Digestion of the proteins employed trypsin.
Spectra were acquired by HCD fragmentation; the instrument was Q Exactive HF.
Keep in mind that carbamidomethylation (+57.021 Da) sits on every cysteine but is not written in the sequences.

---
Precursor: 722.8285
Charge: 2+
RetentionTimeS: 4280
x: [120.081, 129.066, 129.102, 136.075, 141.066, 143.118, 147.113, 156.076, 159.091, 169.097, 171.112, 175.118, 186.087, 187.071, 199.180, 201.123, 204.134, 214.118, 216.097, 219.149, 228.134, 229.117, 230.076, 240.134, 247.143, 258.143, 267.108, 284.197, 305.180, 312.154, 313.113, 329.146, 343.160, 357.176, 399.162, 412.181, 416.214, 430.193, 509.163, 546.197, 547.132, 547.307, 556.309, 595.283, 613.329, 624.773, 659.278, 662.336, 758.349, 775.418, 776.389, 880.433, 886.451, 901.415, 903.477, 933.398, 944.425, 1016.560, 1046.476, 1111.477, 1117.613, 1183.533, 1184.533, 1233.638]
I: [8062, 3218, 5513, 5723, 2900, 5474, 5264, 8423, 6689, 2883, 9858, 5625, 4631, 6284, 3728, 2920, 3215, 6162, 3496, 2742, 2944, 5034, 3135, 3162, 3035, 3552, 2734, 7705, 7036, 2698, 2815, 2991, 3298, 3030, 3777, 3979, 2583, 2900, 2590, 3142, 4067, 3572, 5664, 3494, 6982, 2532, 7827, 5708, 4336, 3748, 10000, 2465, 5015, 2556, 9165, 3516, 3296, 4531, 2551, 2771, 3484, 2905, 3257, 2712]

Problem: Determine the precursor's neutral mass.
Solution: 1443.642 Da. Working: subtract the proton mass 1.00728 from the m/z, then multiply by 2.

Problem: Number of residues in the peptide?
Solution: The peptide has 12 residues.

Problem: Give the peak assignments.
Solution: y1 +H (156.076), y3 +DQ (399.162), y4 +M[Oxidation] (546.197), y5 +L (659.278), y6 +V (758.349), y7 +W (944.425), b2 +LD (229.117), b3 +N (343.160), y2-NH3 (267.108), y5-CH4SO (595.283), y7-CH4SO (880.433), a2 (201.123), Imm-W (159.091)

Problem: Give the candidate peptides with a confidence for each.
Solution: LDNGTWVLM[Oxidation]DQH
Confidence: 0.99

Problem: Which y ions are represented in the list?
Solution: y1, y3, y4, y5, y6 and y7.

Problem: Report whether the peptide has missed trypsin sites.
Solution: Missed sites: 0.